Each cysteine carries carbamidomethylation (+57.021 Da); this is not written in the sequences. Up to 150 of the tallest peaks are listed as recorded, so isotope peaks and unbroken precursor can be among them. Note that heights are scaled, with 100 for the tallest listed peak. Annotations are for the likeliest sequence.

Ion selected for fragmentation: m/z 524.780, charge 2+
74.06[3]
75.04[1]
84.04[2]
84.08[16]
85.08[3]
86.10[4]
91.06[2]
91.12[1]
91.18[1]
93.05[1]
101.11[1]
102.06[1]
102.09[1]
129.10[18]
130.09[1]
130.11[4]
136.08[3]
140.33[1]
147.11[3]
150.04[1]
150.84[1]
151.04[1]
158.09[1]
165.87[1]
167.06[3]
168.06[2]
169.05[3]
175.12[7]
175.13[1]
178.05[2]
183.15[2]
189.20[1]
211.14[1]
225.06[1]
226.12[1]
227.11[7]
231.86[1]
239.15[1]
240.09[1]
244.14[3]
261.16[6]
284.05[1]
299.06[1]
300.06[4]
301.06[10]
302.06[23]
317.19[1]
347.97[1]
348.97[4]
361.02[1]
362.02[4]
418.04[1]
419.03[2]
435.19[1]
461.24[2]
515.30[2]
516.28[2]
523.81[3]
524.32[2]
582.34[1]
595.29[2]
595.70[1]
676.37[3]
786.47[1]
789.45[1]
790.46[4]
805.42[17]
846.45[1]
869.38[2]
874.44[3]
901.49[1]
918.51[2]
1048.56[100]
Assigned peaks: 175.12 (y1 +R), 595.29 (y4 +QYE), 805.42 (y6 +PI), 244.14 (b2 +SR), 582.34 (b5 +PIQ), 874.44 (b7 +YE), 158.09 (y1-NH3), 227.11 (b2-NH3), 846.45 (a7), 1048.56 (precursor), 84.04 (immonium E-H2O), 86.10 (immonium L/I), 102.06 (immonium E), 136.08 (immonium Y)
Top hit: SRPIQYER (prob. 95%)
Modifications: none
Formula: C45H73N15O14
Share of listed intensity explained: 49%
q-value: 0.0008
Measured neutral mass: 1047.545 Da
Residues whose order the peaks leave open: S1-R2, P3-I4, Y6-E7

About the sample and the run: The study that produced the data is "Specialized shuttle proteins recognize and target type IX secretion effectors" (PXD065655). Taxon: Flavobacterium johnsoniae. The sample: strain: CJ1827 (streptomycin-resistant derivative of ATCC 17061); material: cell lysate; medium: Casitone Yeast Extract (CYE); extract: anti-GFP co-immunoprecipitation after DSSO cross-linking. For digestion, trypsin was used. The mass spectrometer was Q Exactive Plus. The software merged each recognised isotope cluster into one peak at charge 1.